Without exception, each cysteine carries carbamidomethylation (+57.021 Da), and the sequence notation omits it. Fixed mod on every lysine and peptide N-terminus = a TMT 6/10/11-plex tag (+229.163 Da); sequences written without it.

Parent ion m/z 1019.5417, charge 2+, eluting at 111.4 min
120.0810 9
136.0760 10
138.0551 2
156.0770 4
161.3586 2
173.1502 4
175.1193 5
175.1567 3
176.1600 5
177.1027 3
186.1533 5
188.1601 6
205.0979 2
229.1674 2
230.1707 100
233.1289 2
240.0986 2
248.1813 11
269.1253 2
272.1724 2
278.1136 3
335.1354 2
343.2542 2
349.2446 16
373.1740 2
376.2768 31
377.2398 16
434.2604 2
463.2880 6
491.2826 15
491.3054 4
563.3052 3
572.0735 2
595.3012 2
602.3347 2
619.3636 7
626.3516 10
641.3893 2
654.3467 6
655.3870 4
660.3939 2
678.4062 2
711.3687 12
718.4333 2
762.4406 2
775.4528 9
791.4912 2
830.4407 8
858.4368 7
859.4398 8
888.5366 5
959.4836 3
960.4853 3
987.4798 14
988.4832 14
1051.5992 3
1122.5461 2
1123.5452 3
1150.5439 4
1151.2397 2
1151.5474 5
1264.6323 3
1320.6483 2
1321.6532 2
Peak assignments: y1 +K 376.2768 | y2 +D 491.3054 | y3 +Q 619.3636 | y4 +V 718.4333 | y5 +G 775.4528 | y6 +L 888.5366 | y7 +Y 1051.5992 | b1 +F 377.2398 | b2 +N 491.2826 | b3 +Y 654.3467 | b4 +G 711.3687 | b5 +F 858.4368 | b6 +E 987.4798 | b7 +Y 1150.5439 | b9 +LG 1320.6483 | y3-NH3 602.3347 | a1 349.2446 | a2 463.2880 | a3 626.3516 | a5 830.4407 | a6 959.4836 | a7 1122.5461 | int(GF-CO) 177.1027 | int(GF) 205.0979 | int(NY) 278.1136 | int(NYG) 335.1354 | imm. F 120.0810 | imm. Y 136.0760 | tag ion 230.1707 | a6+i 960.4853 | b6+i 988.4832 | b9+i 1321.6532
Ranked matches: {"FNYGFEYLGVQDK": 0.99}
Elemental formula: C91[13C]8H142N18[15N]2O26; Calculated monoisotopic mass: 2037.0613 Da; Precursor error: +3.7 ppm; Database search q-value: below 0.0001; Source protein: Cytoplasmic dynein 1 heavy chain 1 (Dync1h1, Q9JHU4); Residues: 1864-1876; Species: Mus musculus; Observed mass: 2037.069 Da; Residues whose order the peaks leave open: none

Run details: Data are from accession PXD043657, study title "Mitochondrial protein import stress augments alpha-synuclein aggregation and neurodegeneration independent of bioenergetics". Sample from Mus musculus. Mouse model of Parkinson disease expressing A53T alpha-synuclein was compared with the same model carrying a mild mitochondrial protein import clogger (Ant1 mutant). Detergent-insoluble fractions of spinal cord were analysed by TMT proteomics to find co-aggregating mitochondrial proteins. Conditions of this sample: material: spinal cord, Triton X-100 insoluble fraction; extract: 0.5% Triton X-100 insoluble fraction. The proteins had been digested by trypsin. Instrument for these spectra: Orbitrap Fusion Lumos.